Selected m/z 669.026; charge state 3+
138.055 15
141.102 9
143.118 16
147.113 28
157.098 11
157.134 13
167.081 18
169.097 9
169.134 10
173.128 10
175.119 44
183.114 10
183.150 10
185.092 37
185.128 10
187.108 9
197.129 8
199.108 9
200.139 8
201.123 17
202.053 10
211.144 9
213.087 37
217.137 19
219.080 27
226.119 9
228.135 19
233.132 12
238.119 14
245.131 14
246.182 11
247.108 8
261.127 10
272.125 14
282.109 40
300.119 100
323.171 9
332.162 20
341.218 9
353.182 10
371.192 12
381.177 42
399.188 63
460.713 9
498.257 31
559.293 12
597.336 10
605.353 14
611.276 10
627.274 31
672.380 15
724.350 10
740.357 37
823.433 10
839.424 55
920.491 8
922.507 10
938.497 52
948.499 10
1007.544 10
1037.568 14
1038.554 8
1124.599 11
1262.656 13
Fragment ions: 147.113 -> y1 +K, 246.182 -> y2 +V, 173.128 -> y3++ +V, 920.491 -> y9, 1007.544 -> y10 +S, 1262.656 -> y13 +PSA, 219.080 -> b2 +AM[Oxidation], 332.162 -> b3 +I, 559.293 -> b5 +LN, 672.380 -> b6 +L, 823.433 -> b8-NH3
Peptide candidates: {"AM[Oxidation]ILNLAPSASSNATTTVVK": "90%"}
PTMs: oxidation on M2
Bonds covered: 10 of 19
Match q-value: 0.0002
Protein: Cullin-associated NEDD8-dissociated protein 1 (cand-1, G5ED41)
Organism: Caenorhabditis elegans
Neutral mass: 2004.056 Da
Order not fixed by the main ion series: A1-M2, L4-N5, P8-A10, S12-T17

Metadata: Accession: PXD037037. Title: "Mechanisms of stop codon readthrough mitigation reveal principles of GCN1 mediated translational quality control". Organisms in this study: Caenorhabditis elegans and Homo sapiens. Cleaved with trypsin. The spectra come from Q Exactive HF, and fragmentation was by HCD.